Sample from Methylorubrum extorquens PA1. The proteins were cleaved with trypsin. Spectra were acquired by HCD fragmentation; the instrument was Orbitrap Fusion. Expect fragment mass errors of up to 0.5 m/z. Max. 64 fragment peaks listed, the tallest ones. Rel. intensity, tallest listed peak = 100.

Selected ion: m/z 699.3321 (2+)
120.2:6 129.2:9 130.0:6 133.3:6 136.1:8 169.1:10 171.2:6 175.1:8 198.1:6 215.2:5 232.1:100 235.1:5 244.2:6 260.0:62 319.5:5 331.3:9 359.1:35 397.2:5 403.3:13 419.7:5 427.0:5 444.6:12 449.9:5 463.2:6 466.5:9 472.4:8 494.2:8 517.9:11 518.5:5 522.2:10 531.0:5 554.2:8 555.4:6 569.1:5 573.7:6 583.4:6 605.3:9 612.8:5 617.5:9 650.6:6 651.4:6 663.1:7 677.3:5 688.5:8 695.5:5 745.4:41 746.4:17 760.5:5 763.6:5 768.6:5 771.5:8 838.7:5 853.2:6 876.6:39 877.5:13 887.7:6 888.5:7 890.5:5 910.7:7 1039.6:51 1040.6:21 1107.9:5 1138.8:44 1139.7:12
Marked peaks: [(175.1, "y1 +R"), (403.3, "y3 +VE"), (617.5, "y5 +VD"), (688.5, "y6 +A"), (745.4, "y7 +G"), (876.6, "y8 +M"), (1039.6, "y9 +Y"), (1138.8, "y10 +V"), (260.0, "b2 +C[+57.0215]V"), (359.1, "b3 +V"), (522.2, "b4 +Y"), (133.3, "a1"), (232.1, "a2"), (331.3, "a3"), (494.2, "a4"), (136.1, "immonium Y"), (746.4, "y7 isotope"), (877.5, "y8 isotope"), (1040.6, "y9 isotope"), (1139.7, "y10 isotope")]
Candidate: C[+57.0215]VVYMGAVDVER (firm, 99%)
Modified residues: carbamidomethylation on C1; Chemical formula: C59H96N16O19S2; Precursor error: +1.2 ppm; Intensity explained: 65%; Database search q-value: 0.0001; Protein: Tryptophan synthase beta chain (trpB, B7L1H4); Residues: 149-160; Organism: Methylorubrum extorquens; Order not fixed by the main ion series: C1-V2, V8-D9, V10-E11